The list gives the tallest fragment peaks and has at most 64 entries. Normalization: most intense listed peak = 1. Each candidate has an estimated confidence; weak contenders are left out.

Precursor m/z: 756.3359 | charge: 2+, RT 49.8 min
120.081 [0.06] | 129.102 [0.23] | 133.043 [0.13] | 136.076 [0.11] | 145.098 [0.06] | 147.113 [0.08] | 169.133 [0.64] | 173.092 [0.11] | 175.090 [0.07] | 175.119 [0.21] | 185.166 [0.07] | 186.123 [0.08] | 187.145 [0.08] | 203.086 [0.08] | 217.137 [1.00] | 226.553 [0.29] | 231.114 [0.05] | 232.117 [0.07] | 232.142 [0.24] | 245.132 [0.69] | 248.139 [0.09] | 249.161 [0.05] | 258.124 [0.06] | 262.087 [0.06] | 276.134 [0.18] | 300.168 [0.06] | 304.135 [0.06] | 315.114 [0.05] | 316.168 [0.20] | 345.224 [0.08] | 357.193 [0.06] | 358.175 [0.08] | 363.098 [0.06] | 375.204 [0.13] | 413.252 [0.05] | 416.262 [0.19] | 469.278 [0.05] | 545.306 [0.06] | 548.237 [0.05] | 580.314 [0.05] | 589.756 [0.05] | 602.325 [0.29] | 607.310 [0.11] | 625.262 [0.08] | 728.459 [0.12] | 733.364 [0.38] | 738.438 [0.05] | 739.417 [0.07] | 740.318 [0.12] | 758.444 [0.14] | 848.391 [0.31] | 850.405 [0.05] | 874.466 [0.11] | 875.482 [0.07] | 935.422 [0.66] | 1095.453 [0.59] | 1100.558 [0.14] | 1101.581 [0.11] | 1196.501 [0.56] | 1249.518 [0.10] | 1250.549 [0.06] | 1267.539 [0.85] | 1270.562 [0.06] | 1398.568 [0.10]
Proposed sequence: IMATC[Carbamidomethyl]SDMGEAIGR, very high
Chemical formula: C59H102N18O22S3
Precursor error: -0.4 ppm
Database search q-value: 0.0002
Taxon: Fervidobacterium pennivorans
Precursor neutral mass: 1510.657 Da
Order taken from the database: none
Peak identities:
y1 175.12
y2 232.14
y3 345.22
y4 416.26
y5 545.31
y6 602.33
y7 733.36
y8 848.39
y9 935.42
y10 1095.45
y11 1196.50
y12 1267.54
y13 1398.57
b2 245.13
b3 316.17
y12-H2O 1249.52
y12-H2O++ 625.26
a2 217.14
int. AT-CO 145.10
int. AT 173.09
int. MA-CO 175.09
int. MA 203.09
int. TC[Carbamidomethyl] 262.09
int. C[Carbamidomethyl]SD 363.10
Imm-C(cam) 133.04

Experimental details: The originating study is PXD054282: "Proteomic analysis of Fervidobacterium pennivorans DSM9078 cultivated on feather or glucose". In terms of species, the sample is from Fervidobacterium pennivorans DSM 9078. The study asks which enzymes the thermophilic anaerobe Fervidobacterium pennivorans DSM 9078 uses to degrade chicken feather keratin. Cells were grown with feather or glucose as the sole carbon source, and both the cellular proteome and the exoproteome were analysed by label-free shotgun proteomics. Recorded for this sample: strain: DSM 9078; genome: CP003260. Enzyme: trypsin. Source instrument: Orbitrap Exploris 480.